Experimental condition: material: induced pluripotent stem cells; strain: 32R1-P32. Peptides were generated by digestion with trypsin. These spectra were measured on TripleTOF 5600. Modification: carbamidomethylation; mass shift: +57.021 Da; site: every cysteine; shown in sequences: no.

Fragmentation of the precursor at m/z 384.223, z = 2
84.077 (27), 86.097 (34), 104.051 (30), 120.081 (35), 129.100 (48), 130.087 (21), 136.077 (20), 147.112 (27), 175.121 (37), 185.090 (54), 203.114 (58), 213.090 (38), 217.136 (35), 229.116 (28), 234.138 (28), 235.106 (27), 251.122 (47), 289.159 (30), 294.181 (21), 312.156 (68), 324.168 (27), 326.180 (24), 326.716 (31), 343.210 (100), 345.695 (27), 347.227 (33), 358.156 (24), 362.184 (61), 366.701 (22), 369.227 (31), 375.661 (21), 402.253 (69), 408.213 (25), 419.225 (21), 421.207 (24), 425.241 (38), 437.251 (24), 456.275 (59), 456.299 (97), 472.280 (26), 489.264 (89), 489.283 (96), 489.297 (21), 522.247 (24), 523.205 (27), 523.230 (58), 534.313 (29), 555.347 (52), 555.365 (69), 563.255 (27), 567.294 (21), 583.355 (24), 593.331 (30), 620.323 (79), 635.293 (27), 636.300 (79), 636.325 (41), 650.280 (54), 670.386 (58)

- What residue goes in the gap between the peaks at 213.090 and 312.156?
  Gap: 99.066 | Match: valine (V) | Residue mass: 99.068

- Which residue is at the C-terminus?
  R = arginine.

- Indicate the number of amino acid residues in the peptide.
  Its length is 7 residues.

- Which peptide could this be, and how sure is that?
  - DPVLPAR (high, 95%)

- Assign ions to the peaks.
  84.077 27 n/a
86.097 34 imm. L/I
104.051 30 n/a
120.081 35 n/a
129.100 48 n/a
130.087 21 n/a
136.077 20 n/a
147.112 27 n/a
175.121 37 y1
185.090 54 a2
203.114 58 n/a
213.090 38 b2
217.136 35 n/a
229.116 28 n/a
234.138 28 n/a
235.106 27 n/a
251.122 47 n/a
289.159 30 n/a
294.181 21 n/a
312.156 68 b3
324.168 27 n/a
326.180 24 y3-NH3
326.716 31 y6++
343.210 100 y3
345.695 27 n/a
347.227 33 n/a
358.156 24 n/a
362.184 61 n/a
366.701 22 n/a
369.227 31 n/a
375.661 21 n/a
402.253 69 n/a
408.213 25 n/a
419.225 21 n/a
421.207 24 n/a
425.241 38 b4
437.251 24 n/a
456.275 59 n/a
456.299 97 y4
472.280 26 n/a
489.264 89 n/a
489.283 96 n/a
489.297 21 n/a
522.247 24 n/a
523.205 27 n/a
523.230 58 n/a
534.313 29 n/a
555.347 52 n/a
555.365 69 y5
563.255 27 n/a
567.294 21 n/a
583.355 24 n/a
593.331 30 b6
620.323 79 n/a
635.293 27 n/a
636.300 79 n/a
636.325 41 n/a
650.280 54 n/a
670.386 58 n/a